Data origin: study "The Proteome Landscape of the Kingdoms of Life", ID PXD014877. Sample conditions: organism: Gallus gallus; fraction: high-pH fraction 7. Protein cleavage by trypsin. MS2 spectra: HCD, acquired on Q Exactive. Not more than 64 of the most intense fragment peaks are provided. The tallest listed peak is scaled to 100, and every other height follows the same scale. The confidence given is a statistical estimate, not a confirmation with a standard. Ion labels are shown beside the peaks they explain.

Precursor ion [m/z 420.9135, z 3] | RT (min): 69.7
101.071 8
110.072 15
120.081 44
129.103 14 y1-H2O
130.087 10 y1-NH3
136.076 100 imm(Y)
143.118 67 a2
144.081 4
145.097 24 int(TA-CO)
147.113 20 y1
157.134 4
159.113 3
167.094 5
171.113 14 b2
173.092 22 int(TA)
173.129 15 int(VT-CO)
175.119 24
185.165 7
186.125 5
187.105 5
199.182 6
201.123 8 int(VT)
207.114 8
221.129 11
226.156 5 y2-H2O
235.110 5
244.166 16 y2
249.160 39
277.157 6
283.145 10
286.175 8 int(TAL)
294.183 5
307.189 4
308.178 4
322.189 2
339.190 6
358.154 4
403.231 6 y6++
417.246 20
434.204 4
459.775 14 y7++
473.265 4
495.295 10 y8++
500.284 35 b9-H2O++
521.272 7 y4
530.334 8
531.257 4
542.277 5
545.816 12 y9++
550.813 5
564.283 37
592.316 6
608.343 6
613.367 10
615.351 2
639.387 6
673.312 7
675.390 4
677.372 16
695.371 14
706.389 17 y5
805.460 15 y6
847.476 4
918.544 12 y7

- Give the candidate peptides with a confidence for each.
  1. AVTALVK(+57.02)NYPK (very likely)

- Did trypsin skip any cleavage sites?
  Count: 0.

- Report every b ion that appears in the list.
  b2.